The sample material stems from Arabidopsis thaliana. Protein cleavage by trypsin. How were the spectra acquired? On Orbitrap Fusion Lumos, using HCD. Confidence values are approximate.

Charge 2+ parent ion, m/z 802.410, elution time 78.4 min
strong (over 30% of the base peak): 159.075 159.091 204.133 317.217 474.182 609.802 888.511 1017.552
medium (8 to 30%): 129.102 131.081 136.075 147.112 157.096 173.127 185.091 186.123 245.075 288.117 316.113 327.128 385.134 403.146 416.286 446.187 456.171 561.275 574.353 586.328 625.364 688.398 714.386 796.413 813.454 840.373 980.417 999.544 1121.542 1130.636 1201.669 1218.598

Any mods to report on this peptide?
No reportable modification.

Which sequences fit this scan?
SAEDAIESLNGTVIGK - 0.99

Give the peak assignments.
y1 147.112 | y2 204.133 | y3 317.217 | y4 416.286 | y6 574.353 | y7 688.398 | y9 888.511 | y10 1017.552 | y11 1130.636 | y12 1201.669 | b2 159.075 | b3 288.117 | b4 403.146 | b5 474.182 | y1-H2O 129.102 | y2-H2O 186.123 | y10-H2O 999.544 | b4-H2O 385.134 | b5-H2O 456.171 | a2 131.081 | a5 446.187 | ED internal 245.075 | AED internal 316.113

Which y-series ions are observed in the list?
y1, y2, y3, y4, y6, y7, y9, y10, y11 and y12.

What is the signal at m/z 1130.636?
It is y11 at m/z 1130.636: the last 11 residues (IESLNGTVIGK), charge 1+.